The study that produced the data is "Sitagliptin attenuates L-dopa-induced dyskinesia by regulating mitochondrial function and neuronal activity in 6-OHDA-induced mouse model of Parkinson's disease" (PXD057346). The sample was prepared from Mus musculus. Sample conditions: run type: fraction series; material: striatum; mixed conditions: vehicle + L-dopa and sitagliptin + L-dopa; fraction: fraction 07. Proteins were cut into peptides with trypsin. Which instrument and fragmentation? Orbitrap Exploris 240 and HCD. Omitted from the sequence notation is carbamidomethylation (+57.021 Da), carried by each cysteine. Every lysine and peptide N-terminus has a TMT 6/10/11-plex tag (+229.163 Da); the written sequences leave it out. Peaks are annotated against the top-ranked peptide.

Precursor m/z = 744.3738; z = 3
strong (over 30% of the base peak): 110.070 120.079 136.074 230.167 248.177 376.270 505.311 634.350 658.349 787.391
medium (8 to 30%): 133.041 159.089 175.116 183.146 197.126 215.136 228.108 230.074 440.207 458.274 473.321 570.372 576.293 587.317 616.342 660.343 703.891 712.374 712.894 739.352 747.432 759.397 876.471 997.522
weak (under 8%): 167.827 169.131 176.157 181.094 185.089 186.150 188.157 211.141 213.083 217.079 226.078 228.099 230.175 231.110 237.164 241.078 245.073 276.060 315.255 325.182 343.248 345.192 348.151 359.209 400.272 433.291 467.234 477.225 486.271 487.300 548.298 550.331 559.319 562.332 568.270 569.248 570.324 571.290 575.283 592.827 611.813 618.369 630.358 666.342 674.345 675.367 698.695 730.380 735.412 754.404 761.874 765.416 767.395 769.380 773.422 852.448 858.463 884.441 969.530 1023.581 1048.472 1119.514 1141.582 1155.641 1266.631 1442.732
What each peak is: 376.27 = y1, 505.31 = y2, 634.35 = y3, 747.43 = y4, 876.47 = y5, 343.25 = b1, 458.27 = b2, 587.32 = b3, 658.35 = b4, 787.39 = b5, 884.44 = b6, 997.52 = b7, 487.30 = y2-18, 616.34 = y3-18, 858.46 = y5-18, 769.38 = b5-18, 315.26 = a1, 559.32 = a3, 630.36 = a4, 759.40 = a5, 969.53 = a7, 325.18 = internal PLN, 440.21 = internal PLND, 569.25 = internal PLNDE, 230.17 = intact tag
Leading candidate: IDEAEPLNDEELEEK
Probability: 99%
Runners-up: none close
Mods: only the fixed ones; Molecular formula: C90[13C]8H157N19[15N]2O37; Backbone bonds with an ion: 12 of 14; Protein match: SWI/SNF-related matrix-associated actin-dependent regulator of chromatin subfamily A member 5 (Smarca5, Q91ZW3); Neutral mass: 2230.100 Da; Residues the ladder does not order: N8-E10